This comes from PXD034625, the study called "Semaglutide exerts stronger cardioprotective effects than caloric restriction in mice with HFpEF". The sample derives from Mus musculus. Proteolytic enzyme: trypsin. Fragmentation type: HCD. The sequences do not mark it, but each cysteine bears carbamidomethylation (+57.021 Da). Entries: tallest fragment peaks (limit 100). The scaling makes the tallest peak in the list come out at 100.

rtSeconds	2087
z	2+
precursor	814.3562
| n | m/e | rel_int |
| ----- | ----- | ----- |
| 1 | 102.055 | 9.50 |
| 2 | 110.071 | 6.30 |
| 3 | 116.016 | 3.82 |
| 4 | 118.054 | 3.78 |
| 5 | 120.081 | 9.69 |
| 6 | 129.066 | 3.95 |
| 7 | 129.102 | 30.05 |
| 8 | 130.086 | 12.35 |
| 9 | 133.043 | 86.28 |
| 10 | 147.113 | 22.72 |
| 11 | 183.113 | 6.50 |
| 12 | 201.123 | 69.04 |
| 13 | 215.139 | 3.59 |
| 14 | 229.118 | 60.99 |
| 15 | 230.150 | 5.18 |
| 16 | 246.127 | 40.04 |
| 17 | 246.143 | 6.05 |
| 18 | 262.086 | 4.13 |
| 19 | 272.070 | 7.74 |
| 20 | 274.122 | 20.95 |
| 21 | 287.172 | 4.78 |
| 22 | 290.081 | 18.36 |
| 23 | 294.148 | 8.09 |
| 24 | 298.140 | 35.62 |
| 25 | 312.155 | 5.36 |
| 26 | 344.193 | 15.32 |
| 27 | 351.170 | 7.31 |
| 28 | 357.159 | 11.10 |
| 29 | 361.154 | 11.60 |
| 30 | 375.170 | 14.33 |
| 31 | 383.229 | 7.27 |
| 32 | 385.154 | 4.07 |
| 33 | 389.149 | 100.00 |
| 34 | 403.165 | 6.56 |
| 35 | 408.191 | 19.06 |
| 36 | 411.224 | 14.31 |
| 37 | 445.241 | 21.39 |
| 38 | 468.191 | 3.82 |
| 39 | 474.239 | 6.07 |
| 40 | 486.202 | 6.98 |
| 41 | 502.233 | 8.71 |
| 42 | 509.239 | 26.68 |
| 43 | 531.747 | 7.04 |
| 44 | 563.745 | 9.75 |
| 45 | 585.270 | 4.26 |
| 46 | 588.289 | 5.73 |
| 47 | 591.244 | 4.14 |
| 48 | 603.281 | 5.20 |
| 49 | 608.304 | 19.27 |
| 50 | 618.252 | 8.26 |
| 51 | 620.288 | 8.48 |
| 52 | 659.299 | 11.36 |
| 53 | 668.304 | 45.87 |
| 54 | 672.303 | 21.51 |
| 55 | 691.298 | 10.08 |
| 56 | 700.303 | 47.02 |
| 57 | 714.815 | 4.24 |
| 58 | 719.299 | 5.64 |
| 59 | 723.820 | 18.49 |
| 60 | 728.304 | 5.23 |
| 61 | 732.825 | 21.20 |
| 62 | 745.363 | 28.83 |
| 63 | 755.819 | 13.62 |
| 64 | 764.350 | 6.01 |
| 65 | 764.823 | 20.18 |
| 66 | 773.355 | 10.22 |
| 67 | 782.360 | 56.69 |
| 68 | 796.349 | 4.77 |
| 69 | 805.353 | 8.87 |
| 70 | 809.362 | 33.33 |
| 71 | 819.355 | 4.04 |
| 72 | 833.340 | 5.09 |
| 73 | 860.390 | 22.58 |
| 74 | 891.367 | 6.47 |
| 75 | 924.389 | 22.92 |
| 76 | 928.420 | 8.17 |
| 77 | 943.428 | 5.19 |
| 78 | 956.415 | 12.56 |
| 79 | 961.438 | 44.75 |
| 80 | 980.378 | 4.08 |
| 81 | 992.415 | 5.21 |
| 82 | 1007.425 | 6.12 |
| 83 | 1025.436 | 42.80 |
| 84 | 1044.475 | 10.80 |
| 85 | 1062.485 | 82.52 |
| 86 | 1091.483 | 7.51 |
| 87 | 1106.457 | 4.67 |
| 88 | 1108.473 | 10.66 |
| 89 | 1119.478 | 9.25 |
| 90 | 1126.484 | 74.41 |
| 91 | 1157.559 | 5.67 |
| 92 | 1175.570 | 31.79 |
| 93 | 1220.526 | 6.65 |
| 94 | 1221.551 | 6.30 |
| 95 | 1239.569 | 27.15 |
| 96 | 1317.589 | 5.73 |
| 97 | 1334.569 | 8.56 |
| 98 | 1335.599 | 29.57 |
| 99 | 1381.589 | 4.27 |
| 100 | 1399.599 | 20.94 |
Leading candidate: VECLTTDHYTGGM(ox)K [0.99]
Elemental formula: C67H106N18O25S2 | Monoisotopic mass: 1626.7018 Da | Bonds covered: 13 of 13 | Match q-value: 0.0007 | Taxon: Mus musculus | Measured neutral mass: 1626.698 Da | Order not fixed by the main ion series: none
Labelled peaks: b3 (389.149); C(cam) immonium (133.043); y10-CH4SO (1062.485); y10 (1126.484); a2 (201.123); b2 (229.118); precursor-CH4SO^2+ (782.360); y12^2+ (700.303); y12-CH4SO^2+ (668.304); y9-CH4SO (961.438); y9 (1025.436); int(CL-CO) (246.127); y7 (809.362); y11-CH4SO (1175.570); y1-H2O (129.102); y12-CH4SO (1335.599); y7-CH4SO (745.363); y11 (1239.569); y5 (509.239); y8 (924.389); y1 (147.113); y8-CH4SO (860.390); y6 (672.303); y5-CH4SO (445.241); y13-CH4SO^2+ (732.825); int(CL) (274.122); y12 (1399.599); y13^2+ (764.823); y6-CH4SO (608.304); y4 (408.191); int(EC) (290.081); y4-CH4SO (344.193); int(CLT) (375.170); y13-H2O^2+ (755.819); b8 (956.415); y1-NH3 (130.086); a3 (361.154); int(CLT-H2O) (357.159); y10-H2O (1108.473); y12-H2O^2+ (691.298); y10^2+ (563.745); E immonium (102.055); b9 (1119.478); precursor-H2O^2+ (805.353); b4 (502.233); b12 (1334.569); y11^2+ (620.288); a8 (928.420); y2 (294.148); int(EC-H2O) (272.070); a9 (1091.483); y3 (351.170); y10-CH4SO^2+ (531.747); b10 (1220.526); int(ECL) (403.165); H immonium (110.071); y11-H2O (1221.551); y9-H2O (1007.425); a4 (474.239); y11-CH4SO^2+ (588.289); b5 (603.281); y2-CH4SO (230.150); y3-CH4SO (287.172); y12-H2O (1381.589); b5-H2O (585.270); int(GGM(ox)) (262.086); int(ECL-H2O) (385.154); b7 (819.355); int(LT) (215.139)